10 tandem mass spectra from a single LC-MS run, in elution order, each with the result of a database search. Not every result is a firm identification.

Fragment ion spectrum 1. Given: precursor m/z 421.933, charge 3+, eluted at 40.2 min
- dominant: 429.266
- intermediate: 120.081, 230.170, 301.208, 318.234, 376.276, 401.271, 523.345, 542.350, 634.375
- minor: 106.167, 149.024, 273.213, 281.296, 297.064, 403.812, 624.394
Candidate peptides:
* [TMT6plex]-AQLPTFK[TMT6plex] selected as M+1	0.99
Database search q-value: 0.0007
Residues the ladder does not order: none
Assigned peaks: y1 +K[TMT6plex] = 376.28, y2 +F = 523.35, y3 +T = 624.39, b1 +[TMT6plex]-A = 301.21, b2 +Q = 429.27, b3 +L = 542.35, a1 = 273.21, a2 = 401.27, imm. F = 120.08, intact tag = 230.17

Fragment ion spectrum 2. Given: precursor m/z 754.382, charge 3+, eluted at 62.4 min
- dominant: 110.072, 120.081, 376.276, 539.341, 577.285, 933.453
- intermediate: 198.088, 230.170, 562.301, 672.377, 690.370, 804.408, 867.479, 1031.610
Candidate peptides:
* [TMT6plex]-MTDINEFNTVNDVYK[TMT6plex]	0.99
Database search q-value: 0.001
Cleavage: one end was not made by the enzyme
Residues the ladder does not order: M1-D3, F7-V10, N11-V13
Assigned peaks: y1 +K[TMT6plex] = 376.28, y2 +Y = 539.34, y5 +NDV = 867.48, y12+++ = 562.30, b3 +[TMT6plex]-MTD = 577.29, b4 +I = 690.37, b5 +N = 804.41, b6 +E = 933.45, imm. F = 120.08, intact tag = 230.17

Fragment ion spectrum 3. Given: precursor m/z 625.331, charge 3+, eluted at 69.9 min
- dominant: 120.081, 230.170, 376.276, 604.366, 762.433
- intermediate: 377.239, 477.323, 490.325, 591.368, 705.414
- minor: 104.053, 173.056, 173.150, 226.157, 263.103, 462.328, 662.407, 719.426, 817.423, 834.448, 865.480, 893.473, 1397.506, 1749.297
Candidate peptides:
* [TMT6plex]-FINTGMFDGANTK[TMT6plex]	0.99
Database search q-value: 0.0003
Cleavage: one end was not made by the enzyme
Residues the ladder does not order: none
Assigned peaks: y1 +K[TMT6plex] = 376.28, y2 +T = 477.32, y3 +N = 591.37, y4 +A = 662.41, y5 +G = 719.43, y6 +D = 834.45, b1 +[TMT6plex]-F = 377.24, b2 +I = 490.33, b3 +N = 604.37, b4 +T = 705.41, b5 +G = 762.43, b6 +M = 893.47, y6-NH3 = 817.42, a2 = 462.33, a6 = 865.48, internal-DG = 173.06, internal-FD = 263.10, imm. M = 104.05, imm. F = 120.08, intact tag = 230.17

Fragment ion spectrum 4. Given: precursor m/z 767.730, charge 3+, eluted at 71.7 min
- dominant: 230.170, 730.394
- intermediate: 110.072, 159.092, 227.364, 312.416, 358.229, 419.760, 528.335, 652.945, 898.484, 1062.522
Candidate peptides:
* [TMT6plex]-QAVSDPAILDGLDLTEEER selected as M+1	0.60
* other	0.40
Assigned peaks: b1 +[TMT6plex]-Q = 358.23, b3 +AV = 528.34, b5 +SD = 730.39, b7 +PA = 898.48, intact tag = 230.17

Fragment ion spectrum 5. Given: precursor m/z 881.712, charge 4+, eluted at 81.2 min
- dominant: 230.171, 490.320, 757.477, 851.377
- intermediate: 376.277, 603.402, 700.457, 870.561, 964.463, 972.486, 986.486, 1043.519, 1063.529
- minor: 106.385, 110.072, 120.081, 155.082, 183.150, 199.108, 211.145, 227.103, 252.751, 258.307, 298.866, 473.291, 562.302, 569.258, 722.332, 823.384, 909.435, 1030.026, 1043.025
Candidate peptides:
* [TMT6plex]-GSSTC[Carbamidomethyl]ELVFEDC[Carbamidomethyl]K[TMT6plex]IPEENVLGPLNK[TMT6plex] selected as M+1	0.95
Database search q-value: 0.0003
Residues the ladder does not order: G1-T4, F9-K13, P15-V19
Assigned peaks: y1 +K[TMT6plex] = 376.28, y2 +N = 490.32, y3 +L = 603.40, y4 +P = 700.46, y5 +G = 757.48, y6 +L = 870.56, b4 = 562.30, b5 +C[Carbamidomethyl] = 722.33, b6 +E = 851.38, b7 +L = 964.46, b8 +V = 1063.53, b13++ = 986.49, b14++ +I = 1043.03, y2-NH3 = 473.29, a6 = 823.38, internal-GP = 155.08, internal-IP-CO = 183.15, internal-PE-CO = 199.11, internal-IP = 211.15, internal-PE = 227.10, internal-PEENV = 569.26, imm. F = 120.08, intact tag = 230.17, b14++ M+1 = 1043.52

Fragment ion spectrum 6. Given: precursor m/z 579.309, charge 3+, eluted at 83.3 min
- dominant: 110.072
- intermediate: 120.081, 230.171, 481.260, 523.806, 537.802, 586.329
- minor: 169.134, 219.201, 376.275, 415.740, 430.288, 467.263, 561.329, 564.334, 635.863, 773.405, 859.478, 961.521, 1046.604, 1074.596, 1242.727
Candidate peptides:
* [TMT6plex]-ARPEFMLPVHFY	0.60
* other	0.40
Assigned peaks: b5++ = 415.74, b6 +M = 961.52, b6++ = 481.26, b7 +L = 1074.60, b7++ = 537.80, b8++ +P = 586.33, b9++ +V = 635.86, a7 = 1046.60, imm. H = 110.07, imm. F = 120.08, intact tag = 230.17

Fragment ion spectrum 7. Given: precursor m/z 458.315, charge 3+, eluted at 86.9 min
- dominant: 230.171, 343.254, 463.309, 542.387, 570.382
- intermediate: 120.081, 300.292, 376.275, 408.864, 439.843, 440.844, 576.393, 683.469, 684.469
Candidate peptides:
* [TMT6plex]-LNIILISK[TMT6plex] selected as M+1	0.99
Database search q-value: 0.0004
Residues the ladder does not order: N2-I3
Assigned peaks: y1 +K[TMT6plex] = 376.28, y2 +S = 463.31, y3 +I = 576.39, b1 +[TMT6plex]-L = 343.25, b3 +NI = 570.38, b4 +I = 683.47, a3 = 542.39, intact tag = 230.17, b4 M+1 = 684.47

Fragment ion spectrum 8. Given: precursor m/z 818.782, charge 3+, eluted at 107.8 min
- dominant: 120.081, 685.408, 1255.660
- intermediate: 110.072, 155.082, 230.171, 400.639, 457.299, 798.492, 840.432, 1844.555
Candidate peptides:
* [TMT6plex]-VQLDLTGELPGFLQDTAHIR selected as M+2	0.60
* other	0.40
Assigned peaks: y7 = 840.43, b2 +[TMT6plex]-VQ = 457.30, b4 +LD = 685.41, b5 +L = 798.49, internal-PG = 155.08, imm. H = 110.07, imm. F = 120.08, intact tag = 230.17

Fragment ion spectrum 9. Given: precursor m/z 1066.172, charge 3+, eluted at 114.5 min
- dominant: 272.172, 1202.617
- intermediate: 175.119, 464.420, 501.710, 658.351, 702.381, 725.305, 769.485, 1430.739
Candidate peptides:
* [TMT6plex]-AYHTPDC[Carbamidomethyl]SC[Carbamidomethyl]QGFIDLPEFPFALEPR	0.90
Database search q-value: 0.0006
Cleavage: one end was not made by the enzyme
Residues the ladder does not order: A1-T4, P5-Q10, G11-I13, P16-E23
Assigned peaks: y1 +R = 175.12, y2 +P = 272.17, y10 = 1202.62, y11++ +L = 658.35, y12 +D = 1430.74, b4 = 702.38, b10++ = 725.31

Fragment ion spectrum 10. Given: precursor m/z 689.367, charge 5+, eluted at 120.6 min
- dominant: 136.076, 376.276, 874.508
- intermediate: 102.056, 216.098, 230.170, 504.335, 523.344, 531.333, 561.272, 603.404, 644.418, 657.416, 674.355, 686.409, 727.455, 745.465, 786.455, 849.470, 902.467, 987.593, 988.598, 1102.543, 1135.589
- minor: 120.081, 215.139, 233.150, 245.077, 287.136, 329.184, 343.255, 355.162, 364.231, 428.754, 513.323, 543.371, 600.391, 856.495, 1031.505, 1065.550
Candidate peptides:
* [TMT6plex]-SILGGEYDALPEQAFYMVGPIEEVVQK[TMT6plex] selected as M+2	0.90
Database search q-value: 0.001
Residues the ladder does not order: S1-L3, Y7-A9, L10-V24
Assigned peaks: y1 +K[TMT6plex] = 376.28, y2 +Q = 504.34, y3 +V = 603.40, b3 +[TMT6plex]-SIL = 543.37, b4 +G = 600.39, b5 +G = 657.42, b6 +E = 786.46, b9 +YDA = 1135.59, internal-PEQ = 355.16, imm. E = 102.06, imm. F = 120.08, imm. Y = 136.08, intact tag = 230.17

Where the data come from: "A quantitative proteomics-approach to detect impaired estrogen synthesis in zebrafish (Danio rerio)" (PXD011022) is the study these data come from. Source organism: Danio rerio. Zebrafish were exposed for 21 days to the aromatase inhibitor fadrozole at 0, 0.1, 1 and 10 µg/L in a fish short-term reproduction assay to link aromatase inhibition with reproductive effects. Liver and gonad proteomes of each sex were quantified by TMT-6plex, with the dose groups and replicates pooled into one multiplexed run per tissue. Sample details: material: liver; time: 21 days exposure. Digested with trypsin. The experiment used Q Exactive as its mass spectrometer.